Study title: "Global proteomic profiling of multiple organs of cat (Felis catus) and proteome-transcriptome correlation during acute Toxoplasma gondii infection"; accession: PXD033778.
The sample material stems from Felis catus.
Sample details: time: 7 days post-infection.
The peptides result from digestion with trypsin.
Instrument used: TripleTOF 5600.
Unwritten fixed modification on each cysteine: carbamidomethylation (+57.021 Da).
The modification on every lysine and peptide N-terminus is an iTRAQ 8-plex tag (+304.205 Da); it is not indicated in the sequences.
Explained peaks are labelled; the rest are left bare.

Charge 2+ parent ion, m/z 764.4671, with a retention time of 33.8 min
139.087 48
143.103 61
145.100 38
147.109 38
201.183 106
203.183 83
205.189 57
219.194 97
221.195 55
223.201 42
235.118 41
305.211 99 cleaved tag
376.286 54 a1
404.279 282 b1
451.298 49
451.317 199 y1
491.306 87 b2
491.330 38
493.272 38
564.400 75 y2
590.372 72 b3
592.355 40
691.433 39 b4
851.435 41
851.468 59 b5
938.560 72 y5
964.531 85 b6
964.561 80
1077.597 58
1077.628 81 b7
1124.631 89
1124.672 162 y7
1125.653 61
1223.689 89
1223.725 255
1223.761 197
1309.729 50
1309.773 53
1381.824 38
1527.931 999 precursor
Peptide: VSVTCLIK
Match confidence: 99%
Modified residues: only the fixed ones | Formula: C54[13C]14H122N16[15N]2O18S | Theoretical neutral mass: 1526.9316 Da | Precursor mass error: -7.8 ppm | Bond coverage: 7 of 7